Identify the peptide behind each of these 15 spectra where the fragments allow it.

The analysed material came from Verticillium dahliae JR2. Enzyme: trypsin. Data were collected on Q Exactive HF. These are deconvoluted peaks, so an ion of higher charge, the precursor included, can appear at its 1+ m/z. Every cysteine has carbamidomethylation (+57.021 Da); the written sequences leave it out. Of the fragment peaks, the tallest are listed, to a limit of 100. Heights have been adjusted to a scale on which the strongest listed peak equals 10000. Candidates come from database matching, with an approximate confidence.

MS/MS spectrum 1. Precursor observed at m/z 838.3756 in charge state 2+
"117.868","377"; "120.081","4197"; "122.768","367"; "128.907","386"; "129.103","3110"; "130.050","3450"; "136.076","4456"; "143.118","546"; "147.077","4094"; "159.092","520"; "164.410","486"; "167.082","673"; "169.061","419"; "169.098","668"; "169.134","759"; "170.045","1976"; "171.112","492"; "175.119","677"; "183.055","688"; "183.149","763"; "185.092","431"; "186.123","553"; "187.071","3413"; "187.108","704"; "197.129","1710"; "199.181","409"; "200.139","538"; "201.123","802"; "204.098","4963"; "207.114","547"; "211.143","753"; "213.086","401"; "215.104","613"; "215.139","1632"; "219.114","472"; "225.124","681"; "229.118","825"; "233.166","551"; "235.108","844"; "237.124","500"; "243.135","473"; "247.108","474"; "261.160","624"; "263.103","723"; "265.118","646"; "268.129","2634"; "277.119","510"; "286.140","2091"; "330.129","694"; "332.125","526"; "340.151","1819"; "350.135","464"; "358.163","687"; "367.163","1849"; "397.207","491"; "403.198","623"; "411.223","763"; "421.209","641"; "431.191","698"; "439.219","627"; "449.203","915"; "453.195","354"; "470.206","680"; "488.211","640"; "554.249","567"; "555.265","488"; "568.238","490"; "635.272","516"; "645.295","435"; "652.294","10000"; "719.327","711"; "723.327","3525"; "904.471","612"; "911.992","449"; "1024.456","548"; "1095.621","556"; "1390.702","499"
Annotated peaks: 120.08: Imm-F | 130.05: y1-17 | 136.08: Imm-Y | 147.08: y1 | 167.08: int. PS-18 | 169.10: int. AP | 185.09: int. PS | 187.07: y2-17 | 187.11: int. DV-28 | 201.12: int. LD-28 | 204.10: y2 | 207.11: int. FS-28 | 215.10: int. DV | 215.14: a2 | 219.11: int. FA | 225.12: b2-18 | 229.12: int. LD | 235.11: int. FS | 237.12: int. TY-28 | 243.14: b2 | 247.11: int. TY-18 | 263.10: int. DF | 265.12: int. TY | 268.13: int. PST-18 | 286.14: int. PST | 330.13: int. DVD | 340.15: b3-18 | 350.14: y3-17 | 358.16: b3 | 367.16: y3 | 403.20: int. SFAP | 439.22: b4-18 | 449.20: int. VDFS | 554.25: b5-18 | 635.27: y6-17 | 652.29: y6 | 719.33: b6 | 723.33: y7 | 1024.46: b9
Best hit: ELDVDFSFAPSTYGQ (0.99)

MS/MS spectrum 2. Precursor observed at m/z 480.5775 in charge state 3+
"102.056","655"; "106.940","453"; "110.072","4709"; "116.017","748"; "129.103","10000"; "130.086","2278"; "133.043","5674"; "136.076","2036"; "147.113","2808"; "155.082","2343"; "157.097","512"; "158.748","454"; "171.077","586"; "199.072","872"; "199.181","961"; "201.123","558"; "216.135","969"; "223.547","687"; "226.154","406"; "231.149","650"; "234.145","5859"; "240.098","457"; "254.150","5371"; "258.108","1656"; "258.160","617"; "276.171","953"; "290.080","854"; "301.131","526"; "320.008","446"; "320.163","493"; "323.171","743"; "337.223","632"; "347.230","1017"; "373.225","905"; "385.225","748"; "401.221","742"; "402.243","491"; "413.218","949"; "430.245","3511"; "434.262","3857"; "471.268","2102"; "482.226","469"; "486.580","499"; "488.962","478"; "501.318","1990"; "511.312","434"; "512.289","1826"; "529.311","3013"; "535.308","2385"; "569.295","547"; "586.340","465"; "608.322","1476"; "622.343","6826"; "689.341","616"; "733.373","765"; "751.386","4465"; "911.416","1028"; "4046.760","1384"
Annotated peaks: 102.06: Imm-E | 129.10: y1-18 | 130.09: y1-17 | 133.04: Imm-C(cam) | 147.11: y1 | 155.08: int. PG | 157.10: int. GV | 201.12: int. SL | 216.14: y2-18 | 234.15: y2 | 254.15: int. PGV | 258.16: b2-18 | 276.17: b2 | 290.08: int. CE | 347.23: y3 | 373.23: b3 | 401.22: int. FPGV | 413.22: b4-17 | 430.25: b4 | 434.26: y4 | 501.32: a5 | 512.29: b5-17 | 529.31: b5 | 535.31: y5 | 622.34: y6 | 689.34: b6 | 733.37: y7-18 | 751.39: y7 | 911.42: y8
Best hit: KFPGVCESTSLSK (0.99)

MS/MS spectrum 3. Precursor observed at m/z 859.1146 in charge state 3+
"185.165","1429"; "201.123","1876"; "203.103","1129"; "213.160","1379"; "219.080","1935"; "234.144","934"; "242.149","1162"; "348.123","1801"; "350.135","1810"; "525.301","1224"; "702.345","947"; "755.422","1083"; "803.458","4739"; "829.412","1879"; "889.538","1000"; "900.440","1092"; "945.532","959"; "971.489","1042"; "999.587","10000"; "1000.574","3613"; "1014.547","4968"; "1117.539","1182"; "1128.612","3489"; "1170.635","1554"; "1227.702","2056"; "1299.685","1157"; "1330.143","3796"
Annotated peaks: 201.12: int. IS | 219.08: b2 | 234.14: y2 | 242.15: int. LQ | 348.12: b3 | 350.14: int. AYD | 525.30: int. PVSLQ | 803.46: y7 | 829.41: b8 | 900.44: b9 | 971.49: b10 | 999.59: y9 | 1014.55: y19^2 | 1128.61: y10 | 1170.64: y22-17^2 | 1227.70: y11
Best hit: M[Oxidation]AEISPALAAYDVVEPVSLQQLSK (0.90)

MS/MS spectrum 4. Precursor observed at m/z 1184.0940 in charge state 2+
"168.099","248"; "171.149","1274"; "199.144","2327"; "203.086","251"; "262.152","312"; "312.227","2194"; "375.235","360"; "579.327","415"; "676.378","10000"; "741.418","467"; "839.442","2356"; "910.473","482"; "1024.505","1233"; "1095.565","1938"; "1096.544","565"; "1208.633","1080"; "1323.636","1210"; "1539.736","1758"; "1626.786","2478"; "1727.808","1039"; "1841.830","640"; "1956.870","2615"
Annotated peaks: 171.15: a2 | 199.14: b2 | 262.15: y2 | 312.23: b3 | 375.24: y3 | 579.33: y5 | 676.38: y6 | 741.42: b7 | 839.44: y7 | 910.47: y8 | 1024.51: y9 | 1095.57: y10 | 1208.63: y11 | 1539.74: y14 | 1626.79: y15 | 1727.81: y16 | 1841.83: y17 | 1956.87: y18
Best hit: VVLVDNTSSEDIANAYPGFLSR (0.99)

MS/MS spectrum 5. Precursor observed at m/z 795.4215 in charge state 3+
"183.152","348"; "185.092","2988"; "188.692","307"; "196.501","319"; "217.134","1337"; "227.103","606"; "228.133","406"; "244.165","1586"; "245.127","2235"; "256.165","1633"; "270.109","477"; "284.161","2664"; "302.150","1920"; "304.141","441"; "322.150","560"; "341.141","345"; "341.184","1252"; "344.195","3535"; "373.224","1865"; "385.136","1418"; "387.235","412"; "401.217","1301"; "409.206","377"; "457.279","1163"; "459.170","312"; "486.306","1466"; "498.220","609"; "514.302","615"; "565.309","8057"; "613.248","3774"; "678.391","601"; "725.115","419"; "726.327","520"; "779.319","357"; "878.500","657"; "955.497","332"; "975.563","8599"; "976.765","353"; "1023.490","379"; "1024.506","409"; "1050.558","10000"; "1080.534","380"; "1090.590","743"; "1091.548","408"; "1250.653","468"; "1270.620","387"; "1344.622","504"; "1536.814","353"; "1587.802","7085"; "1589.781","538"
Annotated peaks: 185.09: b2 | 217.13: int. PF-28 | 228.13: int. AVG | 244.17: y2 | 245.13: int. PF | 256.17: a3 | 270.11: int. PGD | 284.16: b3 | 302.15: int. GPF | 304.14: int. PSH-18 | 322.15: int. PSH | 341.18: b4 | 344.20: int. PFV | 385.14: int. PGDD | 387.24: y7-18^2 | 401.22: int. VGPF | 457.28: int. PFVL | 459.17: int. DDID | 498.22: int. PGDDI | 565.31: y5 | 613.25: int. PGDDID | 678.39: y6 | 975.56: y9 | 1090.59: y10 | 1587.80: y15
Best hit: [Acetyl]-AAVGPFVLPGDDIDPSLIPSHPK (0.90)

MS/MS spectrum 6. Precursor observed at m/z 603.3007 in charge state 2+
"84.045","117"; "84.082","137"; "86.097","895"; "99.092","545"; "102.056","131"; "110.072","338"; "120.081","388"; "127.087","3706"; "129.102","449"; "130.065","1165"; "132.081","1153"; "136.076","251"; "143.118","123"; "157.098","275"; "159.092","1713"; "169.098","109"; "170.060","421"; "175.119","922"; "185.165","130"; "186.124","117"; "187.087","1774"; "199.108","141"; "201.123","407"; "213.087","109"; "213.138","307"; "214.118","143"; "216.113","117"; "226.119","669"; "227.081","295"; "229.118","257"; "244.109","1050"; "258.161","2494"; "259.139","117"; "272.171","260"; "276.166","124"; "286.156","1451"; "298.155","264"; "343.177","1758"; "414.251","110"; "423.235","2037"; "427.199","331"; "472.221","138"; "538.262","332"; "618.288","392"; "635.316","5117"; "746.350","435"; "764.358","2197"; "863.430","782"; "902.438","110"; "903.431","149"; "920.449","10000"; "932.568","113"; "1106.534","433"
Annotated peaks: 84.05: Imm-E-18 | 102.06: Imm-E | 120.08: Imm-F | 129.10: int. GV-28 | 157.10: int. GV | 159.09: Imm-W | 175.12: y1 | 201.12: int. VE-28 | 213.09: int. PD | 216.11: int. WG-28 | 229.12: int. VE | 244.11: int. WG | 258.16: a2 | 259.14: y2-17 | 276.17: y2 | 286.16: b2 | 343.18: b3 | 423.24: y3 | 472.22: int. WGVE | 538.26: y4 | 618.29: y5-17 | 635.32: y5 | 746.35: y6-18 | 764.36: y6 | 863.43: y7 | 902.44: y8-18 | 920.45: y8 | 1106.53: y9
Best hit: VWGVEPDFTR (0.99)

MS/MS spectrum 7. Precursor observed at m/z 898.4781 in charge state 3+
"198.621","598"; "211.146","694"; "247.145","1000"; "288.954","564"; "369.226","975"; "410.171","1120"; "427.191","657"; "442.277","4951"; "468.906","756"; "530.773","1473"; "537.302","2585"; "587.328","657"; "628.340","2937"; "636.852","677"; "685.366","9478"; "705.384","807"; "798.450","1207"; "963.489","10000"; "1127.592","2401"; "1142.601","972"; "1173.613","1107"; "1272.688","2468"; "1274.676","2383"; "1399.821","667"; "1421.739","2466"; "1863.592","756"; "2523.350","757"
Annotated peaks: 211.15: int. LP | 247.15: int. VF | 410.17: int. FFD | 427.19: int. PASGN | 442.28: y4 | 537.30: b5 | 628.34: y6 | 685.37: y7 | 705.38: b7 | 798.45: y8 | 963.49: b10 | 1127.59: y11 | 1173.61: b12 | 1272.69: b13 | 1274.68: y12 | 1421.74: y13
Best hit: PPTQLPASGNPLVFFDITLGGEPLGR (0.90)

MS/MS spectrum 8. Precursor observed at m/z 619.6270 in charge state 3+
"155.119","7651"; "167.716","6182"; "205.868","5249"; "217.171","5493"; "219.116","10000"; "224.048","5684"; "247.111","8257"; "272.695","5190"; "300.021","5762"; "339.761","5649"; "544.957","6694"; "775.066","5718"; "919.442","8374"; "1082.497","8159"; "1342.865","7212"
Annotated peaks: 219.12: a2 | 247.11: b2 | 919.44: y8 | 1082.50: y9
Best hit: M[Oxidation]VAEAEKYAEEDKATR (0.60); alternatively something else (0.40)

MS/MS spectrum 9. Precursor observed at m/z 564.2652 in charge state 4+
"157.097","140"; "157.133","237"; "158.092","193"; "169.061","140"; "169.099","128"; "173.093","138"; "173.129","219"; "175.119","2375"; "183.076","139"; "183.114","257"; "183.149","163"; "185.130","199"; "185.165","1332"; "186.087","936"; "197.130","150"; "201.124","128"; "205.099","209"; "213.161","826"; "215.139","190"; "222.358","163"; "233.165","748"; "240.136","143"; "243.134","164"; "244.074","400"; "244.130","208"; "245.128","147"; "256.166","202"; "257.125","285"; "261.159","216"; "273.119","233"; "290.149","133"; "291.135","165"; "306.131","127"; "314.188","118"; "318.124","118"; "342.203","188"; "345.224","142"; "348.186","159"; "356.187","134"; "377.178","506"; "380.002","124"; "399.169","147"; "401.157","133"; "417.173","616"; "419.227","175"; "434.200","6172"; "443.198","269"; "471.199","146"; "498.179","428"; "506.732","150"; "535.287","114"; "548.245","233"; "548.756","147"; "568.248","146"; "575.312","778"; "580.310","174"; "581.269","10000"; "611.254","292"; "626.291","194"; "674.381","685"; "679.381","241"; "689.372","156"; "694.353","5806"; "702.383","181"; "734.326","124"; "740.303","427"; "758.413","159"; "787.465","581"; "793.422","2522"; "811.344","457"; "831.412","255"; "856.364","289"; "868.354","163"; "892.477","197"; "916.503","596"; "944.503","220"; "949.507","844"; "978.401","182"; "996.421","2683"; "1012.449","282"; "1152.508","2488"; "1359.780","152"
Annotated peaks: 158.09: y1-17 | 175.12: y1 | 345.22: y3 | 377.18: b3 | 734.33: b6 | 978.40: b8-18 | 996.42: b8
Best hit: TQFDLEDFFTEHGGDVAAVR (0.85); alternatively something else (0.15)

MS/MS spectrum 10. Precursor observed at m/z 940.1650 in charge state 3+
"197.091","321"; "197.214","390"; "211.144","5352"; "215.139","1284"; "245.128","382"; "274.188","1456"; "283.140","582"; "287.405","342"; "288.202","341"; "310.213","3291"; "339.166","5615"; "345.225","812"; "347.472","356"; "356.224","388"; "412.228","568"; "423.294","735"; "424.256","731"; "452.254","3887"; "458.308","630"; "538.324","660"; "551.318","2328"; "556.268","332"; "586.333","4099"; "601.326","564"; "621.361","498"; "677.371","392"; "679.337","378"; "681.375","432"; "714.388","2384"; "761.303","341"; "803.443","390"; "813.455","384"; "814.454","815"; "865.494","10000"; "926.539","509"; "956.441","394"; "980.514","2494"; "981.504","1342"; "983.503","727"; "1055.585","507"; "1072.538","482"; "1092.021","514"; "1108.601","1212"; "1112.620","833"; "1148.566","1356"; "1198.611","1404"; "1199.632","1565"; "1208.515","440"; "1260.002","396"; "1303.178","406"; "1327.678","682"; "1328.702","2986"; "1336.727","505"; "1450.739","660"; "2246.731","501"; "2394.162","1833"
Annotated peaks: 215.14: b2 | 288.20: y2 | 310.21: int. PIV | 345.23: y3 | 423.29: int. LPIV | 458.31: y4 | 538.32: int. PIVLD | 621.36: y5 | 865.49: y7 | 980.51: y8 | 983.50: y17^2 | 1108.60: y9 | 2394.16: y21
Best hit: TLPIVLDTGTNNEDNLKDPFYLGLR (0.90)

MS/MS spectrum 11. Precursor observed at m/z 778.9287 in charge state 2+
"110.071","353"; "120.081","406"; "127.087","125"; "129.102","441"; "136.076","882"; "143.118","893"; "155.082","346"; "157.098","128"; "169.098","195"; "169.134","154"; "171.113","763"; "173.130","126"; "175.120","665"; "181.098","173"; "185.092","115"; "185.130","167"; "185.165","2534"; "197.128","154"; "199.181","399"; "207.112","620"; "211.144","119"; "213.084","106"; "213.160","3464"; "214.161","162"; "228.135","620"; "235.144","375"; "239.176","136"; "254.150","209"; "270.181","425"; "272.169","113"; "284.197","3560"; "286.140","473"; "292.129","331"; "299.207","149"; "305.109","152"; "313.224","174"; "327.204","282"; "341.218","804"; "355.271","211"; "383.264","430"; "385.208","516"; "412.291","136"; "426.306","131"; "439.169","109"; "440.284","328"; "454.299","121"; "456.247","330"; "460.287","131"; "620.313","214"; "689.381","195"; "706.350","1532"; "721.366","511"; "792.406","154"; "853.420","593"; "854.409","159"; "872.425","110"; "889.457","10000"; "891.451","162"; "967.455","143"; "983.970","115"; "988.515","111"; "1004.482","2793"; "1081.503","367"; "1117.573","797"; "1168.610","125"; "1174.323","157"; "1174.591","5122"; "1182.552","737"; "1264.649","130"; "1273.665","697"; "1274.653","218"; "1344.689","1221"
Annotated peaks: 129.10: int. VG-28 | 143.12: int. AV-28 | 157.10: int. VG | 169.10: int. PA | 171.11: int. AV | 175.12: y1 | 185.13: int. IA | 185.17: a2 | 213.16: b2 | 228.14: int. AVG | 270.18: int. VGL | 284.20: b3 | 286.14: int. GLD | 341.22: int. IAVG | 355.27: a4 | 383.26: b4 | 385.21: int. VGLD | 412.29: a5 | 440.28: b5 | 460.29: y4 | 620.31: y5 | 721.37: y6 | 792.41: y7 | 872.43: y8-17 | 889.46: y8 | 1004.48: y9 | 1117.57: y10 | 1174.59: y11 | 1273.67: y12 | 1344.69: y13
Best hit: VIAVGLDPATCSVVR (0.99)

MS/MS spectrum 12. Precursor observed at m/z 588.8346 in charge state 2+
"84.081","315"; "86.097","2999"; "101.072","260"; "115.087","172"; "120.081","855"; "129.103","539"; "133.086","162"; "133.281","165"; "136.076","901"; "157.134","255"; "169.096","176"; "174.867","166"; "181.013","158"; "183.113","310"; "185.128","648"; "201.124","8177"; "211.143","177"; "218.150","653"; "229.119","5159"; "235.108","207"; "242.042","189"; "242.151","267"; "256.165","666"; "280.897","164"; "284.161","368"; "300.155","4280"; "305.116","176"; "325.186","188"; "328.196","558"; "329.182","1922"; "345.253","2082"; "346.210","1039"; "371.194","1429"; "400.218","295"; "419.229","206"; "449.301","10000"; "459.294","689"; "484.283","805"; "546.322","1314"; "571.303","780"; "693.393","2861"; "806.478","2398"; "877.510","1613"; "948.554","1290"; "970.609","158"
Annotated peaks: 84.08: Imm-K-17 | 86.10: Imm-L/I | 101.07: Imm-Q | 120.08: Imm-F | 129.10: y1-18 | 157.13: int. LA-28 | 185.13: int. LA | 201.12: a2 | 218.15: y2 | 229.12: b2 | 235.11: int. FS | 242.15: int. IQ | 256.17: int. LAA | 300.16: b3 | 328.20: y3-18 | 329.18: y3-17 | 346.21: y3 | 371.19: b4 | 400.22: int. SIQA | 419.23: int. ALFS | 459.29: y4 | 484.28: b5 | 546.32: y5 | 693.39: y6 | 806.48: y7 | 877.51: y8 | 948.55: y9
Best hit: DLAALFSIQAK (0.99)

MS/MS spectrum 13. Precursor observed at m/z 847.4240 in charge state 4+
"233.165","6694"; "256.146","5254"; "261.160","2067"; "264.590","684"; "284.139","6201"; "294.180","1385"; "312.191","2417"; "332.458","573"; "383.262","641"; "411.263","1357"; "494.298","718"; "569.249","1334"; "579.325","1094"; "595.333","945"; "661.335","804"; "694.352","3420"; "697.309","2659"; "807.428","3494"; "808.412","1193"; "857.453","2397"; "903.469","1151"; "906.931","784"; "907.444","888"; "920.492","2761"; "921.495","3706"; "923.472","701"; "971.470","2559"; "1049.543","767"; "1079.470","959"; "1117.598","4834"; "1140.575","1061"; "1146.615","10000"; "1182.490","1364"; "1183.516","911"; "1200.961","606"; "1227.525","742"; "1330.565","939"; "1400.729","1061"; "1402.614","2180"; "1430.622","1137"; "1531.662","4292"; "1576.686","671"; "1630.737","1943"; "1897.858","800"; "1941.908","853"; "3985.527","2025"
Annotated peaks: 579.33: y4 | 694.35: y5 | 807.43: y6 | 1146.62: y9
Best hit: AAEEANIQCELLHFPSTISEPELLDQIYR (0.60); alternatively something else (0.40)

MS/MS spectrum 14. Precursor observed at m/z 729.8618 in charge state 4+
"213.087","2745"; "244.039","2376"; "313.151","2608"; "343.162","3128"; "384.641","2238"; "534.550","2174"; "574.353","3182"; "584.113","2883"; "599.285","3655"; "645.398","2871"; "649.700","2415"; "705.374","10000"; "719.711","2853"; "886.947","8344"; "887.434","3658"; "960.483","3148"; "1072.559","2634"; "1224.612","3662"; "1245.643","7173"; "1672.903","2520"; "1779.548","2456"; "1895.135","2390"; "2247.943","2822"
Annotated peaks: 313.15: int. QPS | 343.16: b3 | 599.29: b5 | 705.37: y6 | 886.95: y16^2 | 960.48: y17^2 | 1224.61: y11
Best hit: [Acetyl]-AQTQQPSTIFPQSHVGFDSITSQIEK (0.60); alternatively something else (0.40)

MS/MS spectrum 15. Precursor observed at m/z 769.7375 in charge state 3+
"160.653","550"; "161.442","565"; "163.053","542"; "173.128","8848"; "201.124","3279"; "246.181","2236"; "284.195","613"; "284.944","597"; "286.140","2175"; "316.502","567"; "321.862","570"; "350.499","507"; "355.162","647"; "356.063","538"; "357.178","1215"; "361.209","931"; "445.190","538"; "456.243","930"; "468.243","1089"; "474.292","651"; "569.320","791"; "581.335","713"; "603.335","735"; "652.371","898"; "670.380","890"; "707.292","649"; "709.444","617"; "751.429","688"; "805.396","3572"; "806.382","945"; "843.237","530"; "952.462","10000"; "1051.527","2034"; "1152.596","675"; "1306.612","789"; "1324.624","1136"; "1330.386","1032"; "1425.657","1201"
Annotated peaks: 173.13: a2 | 201.12: b2 | 246.18: y2 | 284.20: int. ILG | 286.14: int. LGD | 357.18: int. GDLA | 361.21: y3 | 445.19: int. SDEL | 468.24: b5-18 | 474.29: y4 | 581.34: b6-18 | 603.34: y5 | 652.37: b7-18 | 670.38: b7 | 751.43: b8-18 | 805.40: y7 | 952.46: y8 | 1051.53: y9 | 1306.61: y12-17
Best hit: SILGDLAVLTNGTVFSDELDVK at M+1 (0.90)